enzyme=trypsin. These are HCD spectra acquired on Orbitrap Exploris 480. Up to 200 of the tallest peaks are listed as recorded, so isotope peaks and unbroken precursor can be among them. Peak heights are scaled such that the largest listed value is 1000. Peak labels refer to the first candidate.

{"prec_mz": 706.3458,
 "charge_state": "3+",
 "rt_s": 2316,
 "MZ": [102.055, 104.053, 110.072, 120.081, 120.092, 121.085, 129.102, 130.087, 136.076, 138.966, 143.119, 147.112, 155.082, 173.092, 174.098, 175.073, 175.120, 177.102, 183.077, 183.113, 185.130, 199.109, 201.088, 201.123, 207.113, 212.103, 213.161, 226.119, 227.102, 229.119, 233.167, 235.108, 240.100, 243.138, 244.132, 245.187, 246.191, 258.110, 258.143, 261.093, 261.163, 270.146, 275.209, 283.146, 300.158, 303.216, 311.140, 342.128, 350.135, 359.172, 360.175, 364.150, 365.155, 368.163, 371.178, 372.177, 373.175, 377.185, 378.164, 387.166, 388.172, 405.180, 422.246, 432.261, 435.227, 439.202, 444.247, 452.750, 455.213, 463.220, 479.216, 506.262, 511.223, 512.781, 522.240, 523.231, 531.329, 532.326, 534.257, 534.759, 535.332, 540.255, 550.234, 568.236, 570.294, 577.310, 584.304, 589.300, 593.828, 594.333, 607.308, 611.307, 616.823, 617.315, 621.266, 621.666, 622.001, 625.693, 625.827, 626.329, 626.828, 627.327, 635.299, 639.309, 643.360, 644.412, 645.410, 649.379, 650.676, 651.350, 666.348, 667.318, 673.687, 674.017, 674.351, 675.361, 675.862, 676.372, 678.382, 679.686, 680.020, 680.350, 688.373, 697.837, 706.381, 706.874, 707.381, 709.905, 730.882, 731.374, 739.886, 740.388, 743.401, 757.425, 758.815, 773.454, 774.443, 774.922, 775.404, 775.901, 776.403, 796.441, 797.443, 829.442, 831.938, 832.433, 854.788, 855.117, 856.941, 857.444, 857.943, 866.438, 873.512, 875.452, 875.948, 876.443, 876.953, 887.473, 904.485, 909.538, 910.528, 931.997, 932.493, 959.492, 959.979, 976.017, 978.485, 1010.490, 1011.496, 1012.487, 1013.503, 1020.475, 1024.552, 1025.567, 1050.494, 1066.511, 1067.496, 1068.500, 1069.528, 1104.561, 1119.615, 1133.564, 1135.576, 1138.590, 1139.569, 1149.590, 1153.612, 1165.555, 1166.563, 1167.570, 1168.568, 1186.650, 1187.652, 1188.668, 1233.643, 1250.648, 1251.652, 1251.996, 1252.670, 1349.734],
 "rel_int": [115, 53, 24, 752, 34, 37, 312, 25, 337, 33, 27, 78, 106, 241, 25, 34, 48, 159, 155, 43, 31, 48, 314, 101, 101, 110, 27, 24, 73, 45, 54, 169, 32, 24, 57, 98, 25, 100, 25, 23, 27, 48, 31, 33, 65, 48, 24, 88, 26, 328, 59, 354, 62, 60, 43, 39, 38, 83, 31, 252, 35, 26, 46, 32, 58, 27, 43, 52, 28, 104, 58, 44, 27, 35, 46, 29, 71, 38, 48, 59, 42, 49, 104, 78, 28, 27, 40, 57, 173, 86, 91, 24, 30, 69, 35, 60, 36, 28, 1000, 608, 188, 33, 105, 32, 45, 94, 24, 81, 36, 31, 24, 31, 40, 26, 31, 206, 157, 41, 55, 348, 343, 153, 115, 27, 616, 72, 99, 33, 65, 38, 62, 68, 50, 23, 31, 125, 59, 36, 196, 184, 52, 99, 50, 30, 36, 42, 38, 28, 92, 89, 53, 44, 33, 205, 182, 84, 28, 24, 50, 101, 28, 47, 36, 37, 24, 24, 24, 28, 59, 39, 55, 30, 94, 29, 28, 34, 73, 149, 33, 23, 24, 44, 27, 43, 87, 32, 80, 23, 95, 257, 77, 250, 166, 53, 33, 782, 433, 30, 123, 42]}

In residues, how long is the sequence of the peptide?
It has 18 residues.

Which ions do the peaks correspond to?
mz,ion
147.112,y1 +K
275.209,y2 +K
422.246,y3 +M[Oxidation]
535.332,y4 +L
649.379,y5 +N
796.441,y6 +F
909.538,y7 +L
1024.552,y8 +D
512.781,y8²⁺
1153.612,y9 +E
577.310,y9²⁺
1250.648,y10 +P
625.827,y10²⁺
1349.734,y11 +V
675.361,y11²⁺
739.886,y12²⁺ +E
775.404,y13²⁺ +A
856.941,y14²⁺ +Y
201.088,b2 +EA
258.110,b3 +G
405.180,b4 +F
568.236,b5 +Y
129.102,y1-H2O
130.087,y1-NH3
1135.576,y9-H2O
1186.650,y10-CH4SO
1233.643,y10-NH3
593.828,y10-CH4SO²⁺
616.823,y10-H2O²⁺
617.315,y10-NH3²⁺
643.360,y11-CH4SO²⁺
666.348,y11-H2O²⁺
730.882,y12-H2O²⁺
731.374,y12-NH3²⁺
743.401,y13-CH4SO²⁺
183.077,b2-H2O
240.100,b3-H2O
387.166,b4-H2O
550.234,b5-H2O
621.266,b6-H2O
102.055,a1
173.092,a2
377.185,a4
199.109,internal-PE-CO
201.123,internal-EV-CO
207.113,internal-YA-CO
227.102,internal-PE
229.119,internal-EV
233.167,internal-LF-CO
235.108,internal-YA
261.163,internal-LF
283.146,internal-FY-CO
300.158,internal-AEV
311.140,internal-FY
364.150,internal-YAE
368.163,internal-GFY
439.202,internal-AGFY
455.213,internal-EVPE
463.220,internal-YAEV
511.223,internal-FYAE
522.240,internal-FNLM[Oxidation]
104.053,imm. M
120.081,imm. F
136.076,imm. Y
121.085,imm. F isotope
174.098,a2 isotope
365.155,internal-YAE isotope
388.172,b4-H2O isotope
594.333,y10-CH4SO²⁺ isotope
626.329,y10²⁺ isotope
626.828,y10²⁺ 2nd isotope
627.327,y10²⁺ 3rd isotope
675.862,y11²⁺ isotope
740.388,y12²⁺ isotope
775.901,y13²⁺ isotope
776.403,y13²⁺ 2nd isotope
797.443,y6 isotope
857.444,y14²⁺ isotope
857.943,y14²⁺ 2nd isotope
1187.652,y10-CH4SO isotope
1251.652,y10 isotope

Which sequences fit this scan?
  EAGFYAEVPEDLFNLM[Oxidation]KK 0.99